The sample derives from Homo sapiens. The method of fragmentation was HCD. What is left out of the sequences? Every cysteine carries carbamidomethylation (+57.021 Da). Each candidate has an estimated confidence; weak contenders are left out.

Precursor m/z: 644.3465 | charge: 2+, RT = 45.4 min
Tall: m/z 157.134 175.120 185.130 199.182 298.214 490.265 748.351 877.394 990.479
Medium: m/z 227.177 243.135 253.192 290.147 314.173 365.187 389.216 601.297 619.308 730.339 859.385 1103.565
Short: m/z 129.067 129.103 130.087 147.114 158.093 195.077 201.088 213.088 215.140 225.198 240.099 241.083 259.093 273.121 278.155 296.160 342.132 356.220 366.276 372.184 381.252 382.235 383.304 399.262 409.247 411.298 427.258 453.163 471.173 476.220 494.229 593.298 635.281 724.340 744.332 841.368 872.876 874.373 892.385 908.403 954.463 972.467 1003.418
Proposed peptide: ALLLEEETVDR
Est. probability: 0.99
PTMs: none; Theoretical neutral mass: 1286.6718 Da; Precursor mass error: +5.2 ppm; Share of listed intensity explained: 82%; Bond coverage: 9 of 10; Source protein: Proline-rich protein 14 (PRR14, Q9BWN1); Taxon: Homo sapiens
Matched peaks: 157.134 [a2] | 158.093 [y1-NH3] | 175.120 [y1] | 185.130 [b2] | 199.182 [internal LL-CO] | 215.140 [internal LE-CO] | 227.177 [internal LL] | 241.083 [internal EE-H2O] | 243.135 [internal LE] | 259.093 [internal EE] | 273.121 [y2-NH3] | 290.147 [y2] | 298.214 [b3] | 356.220 [internal LLE] | 383.304 [a4] | 389.216 [y3] | 411.298 [b4] | 490.265 [y4] | 601.297 [y5-H2O] | 619.308 [y5] | 730.339 [y6-H2O] | 748.351 [y6] | 859.385 [y7-H2O] | 877.394 [y7] | 972.467 [y8-H2O] | 990.479 [y8] | 1103.565 [y9]
Likely co-fragmented peptide: LAEQAERYDEMVESMK (3+, m/z 643.63): 147.114 [y1] | 278.155 [y2] | 314.173 [b3] | 365.187 [y3] | 494.229 [y4] | 593.298 [y5] | 724.340 [y6]